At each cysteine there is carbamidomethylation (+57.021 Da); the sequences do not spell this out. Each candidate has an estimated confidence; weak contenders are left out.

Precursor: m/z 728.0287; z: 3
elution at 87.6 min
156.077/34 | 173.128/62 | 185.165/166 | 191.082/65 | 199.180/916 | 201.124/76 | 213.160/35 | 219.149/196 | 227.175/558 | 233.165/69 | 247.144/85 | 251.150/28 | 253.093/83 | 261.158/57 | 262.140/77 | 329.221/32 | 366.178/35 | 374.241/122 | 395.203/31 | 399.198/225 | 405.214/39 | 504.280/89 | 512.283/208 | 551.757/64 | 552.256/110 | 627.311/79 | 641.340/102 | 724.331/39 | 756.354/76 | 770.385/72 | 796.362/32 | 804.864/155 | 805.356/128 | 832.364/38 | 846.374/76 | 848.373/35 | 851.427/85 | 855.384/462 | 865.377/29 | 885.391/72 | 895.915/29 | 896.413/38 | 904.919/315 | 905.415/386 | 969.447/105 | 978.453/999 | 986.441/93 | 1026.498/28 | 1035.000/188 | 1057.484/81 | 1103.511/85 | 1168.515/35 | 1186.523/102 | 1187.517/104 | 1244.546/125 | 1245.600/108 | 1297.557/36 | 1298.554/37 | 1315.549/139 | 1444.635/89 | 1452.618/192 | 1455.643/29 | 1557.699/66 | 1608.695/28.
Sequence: ILFVTGVHEEATEEDIHDK - confident, 99%
Molecular formula: C96H148N24O34; Error: +2.4 ppm; Matched intensity: 80%; Backbone bonds with an ion: 16 of 18; From protein: RNA-binding protein 8A (RBM8A, Q9Y5S9); Protein positions: 74-92; Protein's organism: Homo sapiens; Neutral mass: 2181.064 Da
Ions assigned:
- 978.453: y17^2+
- 199.180: a2
- 227.175: b2
- 855.384: y15^2+
- 905.415: y16^2+ 13C
- 904.919: y16^2+
- 399.198: y3
- 512.283: y4
- 219.149: int(FV-CO)
- 1452.618: y12
- 1035.000: y18^2+
- 804.864: y14^2+
- 1315.549: y11
- 374.241: b3
- 969.447: y17-H2O^2+
- 1187.517: y10 13C
- 1186.523: y10
- 986.441: y8
- 247.144: int(FV)
- 253.093: int(HD)
- 1057.484: y9
- 627.311: y5
- 262.140: y2
- 846.374: y15-H2O^2+
- 201.124: int(VT)
- 756.354: y6
- 885.391: y7
- 233.165: int(LF-CO)
- 173.128: int(VT-CO)
- 261.158: int(LF)
- 405.214: int(FVTG)
- 896.413: y16-NH3^2+
- 1298.554: y11-NH3
- 1297.557: y11-H2O
- 366.178: int(VHE)
- 1168.515: y10-H2O
- 395.203: int(TGVH)
- 895.915: y16-H2O^2+
- 1608.695: y14
- 251.150: int(IH)

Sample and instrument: Species of origin: Homo sapiens. Recorded for this sample: material: peripheral blood mononuclear cell nuclear extract; treatment: none (nuclear proteome); extract: nuclear extract, FASP digest; method: label-free, SAX fractionation; fraction: SAX pH 4. Spectra were acquired by HCD fragmentation.